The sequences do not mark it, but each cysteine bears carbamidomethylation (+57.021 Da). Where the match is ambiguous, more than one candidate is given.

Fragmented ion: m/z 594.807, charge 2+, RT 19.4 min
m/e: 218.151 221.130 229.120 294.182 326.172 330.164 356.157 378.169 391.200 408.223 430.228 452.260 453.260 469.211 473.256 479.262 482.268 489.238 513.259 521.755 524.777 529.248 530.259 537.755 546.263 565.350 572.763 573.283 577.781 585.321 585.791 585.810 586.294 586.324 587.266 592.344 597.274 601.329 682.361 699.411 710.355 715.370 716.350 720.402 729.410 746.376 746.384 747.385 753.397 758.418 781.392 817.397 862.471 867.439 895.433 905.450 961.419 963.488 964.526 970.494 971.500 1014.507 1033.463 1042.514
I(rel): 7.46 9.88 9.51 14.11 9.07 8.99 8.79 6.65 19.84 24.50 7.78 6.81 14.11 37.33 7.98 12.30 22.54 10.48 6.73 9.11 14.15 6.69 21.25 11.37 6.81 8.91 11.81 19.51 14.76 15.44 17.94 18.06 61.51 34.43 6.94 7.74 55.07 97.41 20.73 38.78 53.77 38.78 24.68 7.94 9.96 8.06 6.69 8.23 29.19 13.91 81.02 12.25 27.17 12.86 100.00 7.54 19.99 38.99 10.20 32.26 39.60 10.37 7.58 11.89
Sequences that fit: {"[+26.0157]-NRGDQLANFK": "80%"}
Measured neutral mass: 1187.599 Da
Fragment assignments:
| m/z | ion |
|---|---|
| 895.433 | b8 |
| 781.392 | b7 |
| 586.294 | prec-NH3++ |
| 597.274 | b5 |
| 710.355 | b6 |
| 469.211 | b4 |
| 753.397 | a7 |
| 408.223 | y3 |
| 682.361 | a6 |
| 391.200 | b7++ |
| 524.777 | y9++ |
| 294.182 | y2 |
| 867.439 | a8 |
| 479.262 | y4 |
| 1042.514 | b9 |
| 1014.507 | a9 |
| 521.755 | b9++ |
| 720.402 | y6 |
| 592.344 | y5 |

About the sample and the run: Source organism: Flavobacterium sp. F52. Recorded for this sample: strain: DSM2064 (UW101); material: whole cells; medium: minimal A medium with xyloglucan. Enzyme used for proteolysis: trypsin. The mass spectrometer used for acquisition was Orbitrap Fusion.